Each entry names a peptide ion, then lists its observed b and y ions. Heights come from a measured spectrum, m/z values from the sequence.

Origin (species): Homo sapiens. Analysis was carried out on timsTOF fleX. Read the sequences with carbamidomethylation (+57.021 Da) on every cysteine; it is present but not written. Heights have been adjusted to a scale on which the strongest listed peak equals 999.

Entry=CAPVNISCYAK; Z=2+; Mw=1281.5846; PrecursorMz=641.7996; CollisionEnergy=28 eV
idx|m/z|intensité|attribution
1|329.128|298|b3
2|381.213|529|y3
3|541.244|380|y4
4|628.276|679|y5
5|741.360|529|y6
6|742.355|350|b7
7|855.403|865|y7
8|954.471|537|y8
9|1051.524|999|y9

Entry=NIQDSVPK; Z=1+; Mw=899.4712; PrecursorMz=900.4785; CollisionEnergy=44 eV
idx|m/z|intensité|attribution
1|343.234|881|y3
2|356.193|808|b3
3|471.220|646|b4
4|545.293|999|y5
5|558.252|779|b5
6|657.320|852|b6
7|754.373|632|b7

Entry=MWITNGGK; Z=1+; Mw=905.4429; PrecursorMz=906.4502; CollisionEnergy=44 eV
idx|m/z|intensité|attribution
1|261.156|835|y3
2|318.127|771|b2
3|375.199|986|y4
4|431.211|632|b3
5|476.246|999|y5
6|646.302|696|b5
7|775.410|329|y7

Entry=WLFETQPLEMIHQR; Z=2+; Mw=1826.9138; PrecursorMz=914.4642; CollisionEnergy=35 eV
idx|m/z|intensité|attribution
1|300.171|254|b2
2|440.236|999|y3
3|553.320|352|y4
4|677.329|532|b5
5|684.361|614|y5
6|805.388|393|b6
7|1023.540|557|y8
8|1151.599|287|y9
9|1252.647|401|y10
10|1528.758|532|y12

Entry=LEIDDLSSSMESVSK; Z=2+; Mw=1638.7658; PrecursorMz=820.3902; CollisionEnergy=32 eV
idx|m/z|intensité|attribution
1|234.145|377|y2
2|243.134|300|b2
3|333.213|132|y3
4|356.218|549|b3
5|420.245|293|y4
6|471.245|465|b4
7|549.288|582|y5
8|586.272|611|b5
9|680.328|99|y6
10|699.356|501|b6
11|767.360|611|y7
12|786.388|509|b7
13|854.392|999|y8
14|873.420|241|b8
15|941.424|702|y9
16|960.452|37|b9
17|1054.509|256|y10
18|1091.493|44|b10
19|1169.535|234|y11
20|1220.535|194|b11
21|1284.562|435|y12
22|1307.567|33|b12
23|1397.646|179|y13
24|1406.635|205|b13
25|1493.668|161|b14